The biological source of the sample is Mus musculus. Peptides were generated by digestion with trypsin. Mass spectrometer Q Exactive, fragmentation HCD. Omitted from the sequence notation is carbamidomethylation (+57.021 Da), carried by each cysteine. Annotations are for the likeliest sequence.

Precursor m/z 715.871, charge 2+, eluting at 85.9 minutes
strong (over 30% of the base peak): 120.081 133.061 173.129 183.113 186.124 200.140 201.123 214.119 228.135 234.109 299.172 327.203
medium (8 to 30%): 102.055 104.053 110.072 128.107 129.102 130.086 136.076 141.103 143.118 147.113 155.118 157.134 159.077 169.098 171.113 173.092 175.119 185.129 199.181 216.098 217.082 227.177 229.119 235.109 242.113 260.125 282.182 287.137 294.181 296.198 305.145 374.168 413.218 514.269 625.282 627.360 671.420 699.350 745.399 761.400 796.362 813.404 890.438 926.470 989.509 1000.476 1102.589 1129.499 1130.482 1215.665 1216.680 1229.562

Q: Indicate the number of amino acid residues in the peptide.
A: Residues: 14.

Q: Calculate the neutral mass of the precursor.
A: Computed: 1429.727 Da. Method: (m/z − 1.00728) × 2.

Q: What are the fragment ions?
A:
133.06  y1+ +N
234.11  y2+ +T
305.15  y3+ +A
228.14  b2+ +NI
299.17  b3+ +A
413.22  b4+ +N
813.40  b8+
926.47  b9+ +L
216.10  y2-H2O+
217.08  y2-NH3+
287.14  y3-H2O+
374.17  y4-H2O+
796.36  b8-NH3+
200.14  a2+
242.11  int SAT-H2O
260.13  int SAT
514.27  int PTAML
104.05  immonium M

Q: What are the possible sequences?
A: NIANPTAMLLSATN (very strong, 99%)

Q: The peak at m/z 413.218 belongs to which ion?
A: The identity of the m/z 413.218 peak is b4+: the first 4 residues (NIAN), charge 1+.

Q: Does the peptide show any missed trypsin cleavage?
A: None.

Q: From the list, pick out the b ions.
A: b2, b3, b4, b8 and b9.

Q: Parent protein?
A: Isocitrate dehydrogenase [NAD] subunit, mitochondrial (Idh3b, Q91VA7), residues 317 to 330.